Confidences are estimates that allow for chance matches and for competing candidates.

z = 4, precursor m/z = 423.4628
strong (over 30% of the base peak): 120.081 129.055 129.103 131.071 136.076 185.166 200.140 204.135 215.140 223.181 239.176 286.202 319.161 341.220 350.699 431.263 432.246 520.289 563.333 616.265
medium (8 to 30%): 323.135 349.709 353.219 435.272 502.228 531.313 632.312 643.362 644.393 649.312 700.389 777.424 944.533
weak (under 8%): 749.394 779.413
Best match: ERTDNLDFHQFLR (90%)
Modifications: none; Chemical formula: C74H111N23O23; Calculated mass: 1689.8223 Da; Intensity explained: 17%; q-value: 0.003; Protein's organism: Plasmodium falciparum; Observed mass: 1689.822 Da; Stretches of unproven order: E1-D4, L6-F8, F11-R13
Ion assignments:
  435.272 y3
  563.333 y4
  700.389 y5
  350.699 y5 2+
  502.228 b4
  616.265 b5
  120.081 Imm-F

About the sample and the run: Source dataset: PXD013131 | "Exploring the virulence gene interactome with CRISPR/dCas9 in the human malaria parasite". The sample analysed here came from Plasmodium falciparum 3D7. The sample: strain: 3D7. Proteolysis was carried out with trypsin. Peptides were fragmented with HCD and the spectra were recorded on Q Exactive HF-X.